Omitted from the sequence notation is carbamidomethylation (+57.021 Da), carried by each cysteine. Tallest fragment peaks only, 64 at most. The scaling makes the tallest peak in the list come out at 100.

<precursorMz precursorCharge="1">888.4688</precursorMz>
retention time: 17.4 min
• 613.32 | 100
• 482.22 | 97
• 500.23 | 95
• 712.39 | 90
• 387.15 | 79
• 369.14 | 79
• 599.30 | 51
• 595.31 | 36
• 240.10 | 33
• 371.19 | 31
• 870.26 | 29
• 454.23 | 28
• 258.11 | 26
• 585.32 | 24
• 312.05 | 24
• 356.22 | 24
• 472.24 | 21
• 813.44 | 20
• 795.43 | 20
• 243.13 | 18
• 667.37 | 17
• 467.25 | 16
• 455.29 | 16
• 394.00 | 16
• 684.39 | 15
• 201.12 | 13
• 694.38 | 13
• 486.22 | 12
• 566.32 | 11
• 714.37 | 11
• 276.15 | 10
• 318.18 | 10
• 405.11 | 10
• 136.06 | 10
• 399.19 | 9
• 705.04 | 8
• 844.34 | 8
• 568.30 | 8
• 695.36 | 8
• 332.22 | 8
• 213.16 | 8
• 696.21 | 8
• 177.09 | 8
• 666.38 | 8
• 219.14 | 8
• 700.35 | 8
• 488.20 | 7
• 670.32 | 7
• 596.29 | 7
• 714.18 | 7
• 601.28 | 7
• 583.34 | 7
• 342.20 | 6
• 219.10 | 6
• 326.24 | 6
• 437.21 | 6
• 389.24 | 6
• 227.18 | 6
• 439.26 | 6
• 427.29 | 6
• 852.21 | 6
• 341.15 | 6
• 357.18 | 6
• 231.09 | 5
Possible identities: {"EQEILVTG": "secure"}
Molecular formula: C38H65N9O15 | Calculated mass: 887.4600 Da | Precursor mass error: +1.7 ppm | Explained intensity: 61% | Bond coverage: 6 of 7 | Source protein: ATP synthase F(1) complex subunit beta, mitochondrial (ATP5F1B, P06576) | Measured neutral mass: 887.462 Da | Stretches of unproven order: E1-Q2
Marked peaks:
  177.09 y2
  201.12 int VT
  213.16 int LV
  227.18 int IL
  243.13 int EI
  258.11 b2
  276.15 y3
  326.24 int ILV
  356.22 int EIL
  371.19 int QEI
  387.15 b3
  389.24 y4
  427.29 int ILVT
  455.29 int EILV
  472.24 a4
  482.22 b4-H2O
  500.23 b4
  585.32 a5
  595.31 b5-H2O
  596.29 b5-NH3
  613.32 b5
  684.39 a6
  694.38 b6-H2O
  695.36 b6-NH3
  712.39 b6
  795.43 b7-H2O
  813.44 b7

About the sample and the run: The sample comes from Homo sapiens. These peptides were analyzed without prior protease digestion. The fragments were produced by HCD.